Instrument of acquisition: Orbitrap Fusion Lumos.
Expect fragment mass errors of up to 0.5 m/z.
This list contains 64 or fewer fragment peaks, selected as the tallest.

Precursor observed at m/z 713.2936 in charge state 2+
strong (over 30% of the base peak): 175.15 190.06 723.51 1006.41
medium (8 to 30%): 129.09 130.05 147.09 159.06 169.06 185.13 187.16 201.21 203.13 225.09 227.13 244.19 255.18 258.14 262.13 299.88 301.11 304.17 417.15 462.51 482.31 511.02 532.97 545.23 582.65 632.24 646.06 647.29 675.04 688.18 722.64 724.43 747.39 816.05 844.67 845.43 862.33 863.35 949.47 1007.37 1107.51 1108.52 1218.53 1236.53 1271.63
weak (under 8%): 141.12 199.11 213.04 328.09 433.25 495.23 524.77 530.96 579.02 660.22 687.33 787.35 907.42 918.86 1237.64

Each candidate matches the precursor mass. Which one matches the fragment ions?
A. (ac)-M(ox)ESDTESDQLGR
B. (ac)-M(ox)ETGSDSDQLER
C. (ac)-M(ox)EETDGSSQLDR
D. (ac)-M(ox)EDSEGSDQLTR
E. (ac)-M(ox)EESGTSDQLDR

B = (ac)-M(ox)ETGSDSDQLER. The b and y ion matches total 6 for A, 12 for B, 5 for C, 5 for D and 6 for E.

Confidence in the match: 0.99
Labelled peaks: y1 (175.15), b1 (190.06), b2-18 (301.11), y2 (304.17), y3 (417.15), y4 (545.23), y5 (660.22), y6 (747.39), y7 (862.33), y7 iso1 (863.35), y8 (949.47), y9 (1006.41), y9 iso1 (1007.37), y10 (1107.51), y10 iso1 (1108.52), y11-18 (1218.53), y11 (1236.53), y11 iso1 (1237.64)